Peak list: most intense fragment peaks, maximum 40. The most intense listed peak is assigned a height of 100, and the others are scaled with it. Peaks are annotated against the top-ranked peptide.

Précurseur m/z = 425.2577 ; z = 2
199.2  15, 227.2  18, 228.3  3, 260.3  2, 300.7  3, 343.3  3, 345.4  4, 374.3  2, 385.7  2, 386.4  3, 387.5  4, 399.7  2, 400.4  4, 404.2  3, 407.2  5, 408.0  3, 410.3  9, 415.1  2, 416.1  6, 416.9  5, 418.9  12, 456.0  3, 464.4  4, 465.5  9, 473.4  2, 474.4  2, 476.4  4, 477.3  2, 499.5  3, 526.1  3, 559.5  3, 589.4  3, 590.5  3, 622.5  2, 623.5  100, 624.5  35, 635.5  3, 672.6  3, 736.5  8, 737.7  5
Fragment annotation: 260.3 = y2; 476.4 = y4; 623.5 = y5; 736.5 = y6; 227.2 = b2; 374.3 = b3; 590.5 = b5; 199.2 = a2; 624.5 = y5 13C; 737.7 = y6 13C
ID: ILFSEIK
Confidence: 98%
Mods: none; Theoretical neutral mass: 848.5008 Da; Mass error: +0.1 ppm; Share of listed intensity explained: 62%; Bond coverage: 4 of 6; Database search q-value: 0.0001; Source protein: Peptidase A1 domain-containing protein (SELMODRAFT_413603, D8RQT8); Location: 328-334; Taxon: Selaginella moellendorffii; Order not shown by the fragments: S4-E5, I6-K7

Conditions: The sample is from Selaginella moellendorffii. Sample conditions: run type: fraction series; material: green tissue; extract: native protein extract, size exclusion chromatography; fraction: SEC fraction 26. enzyme=trypsin. The spectra were recorded on Orbitrap Fusion Lumos. Fragment masses are of low resolution, good to about 0.5 m/z.